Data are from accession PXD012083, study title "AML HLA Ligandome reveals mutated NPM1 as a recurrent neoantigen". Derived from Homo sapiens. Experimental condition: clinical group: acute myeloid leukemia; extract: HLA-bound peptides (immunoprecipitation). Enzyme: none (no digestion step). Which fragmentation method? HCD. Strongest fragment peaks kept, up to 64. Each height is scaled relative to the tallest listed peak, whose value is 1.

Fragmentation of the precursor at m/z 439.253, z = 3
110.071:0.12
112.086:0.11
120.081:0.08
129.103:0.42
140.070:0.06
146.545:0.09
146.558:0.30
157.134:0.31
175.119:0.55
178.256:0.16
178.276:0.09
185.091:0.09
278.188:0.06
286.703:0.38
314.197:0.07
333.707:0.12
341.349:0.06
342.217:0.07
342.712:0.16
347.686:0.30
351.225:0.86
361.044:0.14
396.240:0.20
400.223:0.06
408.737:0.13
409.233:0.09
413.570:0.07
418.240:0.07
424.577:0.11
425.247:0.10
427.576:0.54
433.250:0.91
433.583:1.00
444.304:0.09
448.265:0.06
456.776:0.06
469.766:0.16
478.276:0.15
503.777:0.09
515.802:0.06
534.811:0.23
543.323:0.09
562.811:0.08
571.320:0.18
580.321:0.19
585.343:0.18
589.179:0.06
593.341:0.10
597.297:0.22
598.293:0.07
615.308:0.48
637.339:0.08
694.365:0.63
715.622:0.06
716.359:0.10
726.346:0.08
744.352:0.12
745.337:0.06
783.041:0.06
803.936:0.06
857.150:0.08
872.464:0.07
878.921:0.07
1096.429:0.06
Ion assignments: y1 +R = 175.119, y3 +IR = 444.304, y4²⁺ +K = 286.703, y5²⁺ +E = 351.225, y6²⁺ +D = 408.737, y8²⁺ +IR = 543.323, y9³⁺ +T = 396.240, b5 = 615.308, b6 +E = 744.352, b9²⁺ +KIR = 571.320, y2-NH3 = 314.197, y4-NH3²⁺ = 278.188, y5-H2O²⁺ = 342.217, y5-NH3²⁺ = 342.712, y6-NH3²⁺ = 400.223, y7-NH3²⁺ = 478.276, y8-NH3²⁺ = 534.811, y9-NH3²⁺ = 585.343, b5-H2O = 597.297, b6-H2O = 726.346, b9-NH3²⁺ = 562.811, a6 = 716.359, parent-H2O³⁺ = 433.250, parent-NH3³⁺ = 433.583, immonium R-NH3 = 112.086
Candidate: ETIRDEKIRR
Reliability: 0.99
Formula: C54H98N20O18; Intensity explained: 55%; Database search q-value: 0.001; Protein match: Ligand-dependent nuclear receptor-interacting factor 1 (LRIF1, Q5T3J3); Location: 738-747; Residues whose order the peaks leave open: I3-R4, I8-R9